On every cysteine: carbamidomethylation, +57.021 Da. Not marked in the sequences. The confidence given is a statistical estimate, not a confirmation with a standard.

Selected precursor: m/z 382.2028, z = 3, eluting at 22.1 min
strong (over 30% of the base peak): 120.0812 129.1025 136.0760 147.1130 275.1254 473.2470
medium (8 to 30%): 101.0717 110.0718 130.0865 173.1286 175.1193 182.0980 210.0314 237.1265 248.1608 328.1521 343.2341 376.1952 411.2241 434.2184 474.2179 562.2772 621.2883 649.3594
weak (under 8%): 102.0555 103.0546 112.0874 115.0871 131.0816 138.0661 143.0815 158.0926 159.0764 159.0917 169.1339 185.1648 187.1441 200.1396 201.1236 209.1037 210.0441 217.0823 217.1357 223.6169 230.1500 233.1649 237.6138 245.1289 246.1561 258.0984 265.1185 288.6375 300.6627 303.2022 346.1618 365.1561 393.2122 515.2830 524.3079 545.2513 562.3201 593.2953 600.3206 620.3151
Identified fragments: {"y1 +K": 147.11, "y2 +T": 248.16, "y3 +Y": 411.22, "y4 +I": 524.31, "b2 +HH": 275.13, "b2²⁺": 138.07, "b3 +A": 346.16, "b4 +Q": 474.22, "b4²⁺": 237.61, "b5 +F": 621.29, "y1-H2O": 129.10, "y1-NH3": 130.09, "y2-H2O": 230.15, "y3-H2O": 393.21, "b3-H2O": 328.15, "a5": 593.30, "p-H2O³⁺": 376.20, "internal HA": 209.10, "internal YT": 265.12, "imm. Q": 101.07, "imm. H": 110.07, "imm. F": 120.08, "imm. Y": 136.08}
Candidate: HHAQFIYTK
ID confidence: near certain, 99%
Mods: none
Formula: C54H77N15O13
Calculated mass: 1143.5825 Da
Precursor error: +3.5 ppm
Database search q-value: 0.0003
Observed mass: 1143.587 Da

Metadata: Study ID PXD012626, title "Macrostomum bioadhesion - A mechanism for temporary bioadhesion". Sample from Macrostomum lignano. Sample conditions: strain: DV1; material: tail tissue; extract: deglycosylated. The peptides result from digestion with trypsin. MS/MS on Q Exactive, fragmentation by HCD.